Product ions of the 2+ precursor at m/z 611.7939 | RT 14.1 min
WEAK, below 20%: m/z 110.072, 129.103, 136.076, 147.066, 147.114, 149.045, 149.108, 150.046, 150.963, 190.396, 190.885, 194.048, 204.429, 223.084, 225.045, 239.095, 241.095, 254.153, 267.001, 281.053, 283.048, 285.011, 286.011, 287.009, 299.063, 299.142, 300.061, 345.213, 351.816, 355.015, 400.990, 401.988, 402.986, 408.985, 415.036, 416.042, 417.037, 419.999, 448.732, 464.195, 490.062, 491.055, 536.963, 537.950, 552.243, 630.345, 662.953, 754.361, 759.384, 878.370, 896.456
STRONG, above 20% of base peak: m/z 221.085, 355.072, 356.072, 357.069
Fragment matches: 147.114 -> y1, 345.213 -> y3, 630.345 -> y6, 759.384 -> y7, 896.456 -> y8, 448.732 -> y8^2, 464.195 -> b3, 878.370 -> b7, 129.103 -> y1-H2O, 299.142 -> a2, 110.072 -> imm(H), 136.076 -> imm(Y)
Peptide: YYHEGIDPTK
Reliability: fairly confident
Modified residues: none | Elemental formula: C56H79N13O18 | Calculated mass: 1221.5666 Da | Error: +5.4 ppm | Intensity explained: 12% | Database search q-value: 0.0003 | Organism: Saccharomyces cerevisiae | Precursor neutral mass: 1221.573 Da | Residues whose order the peaks leave open: G5-D7, P8-T9

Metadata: The sample was obtained from Saccharomyces cerevisiae. Conditions of this sample: material: mitochondria; genotype: wild type; method: Orbitrap Exploris 480, DDA positive mode. Protease for the digest: trypsin. Precursors were fragmented using HCD.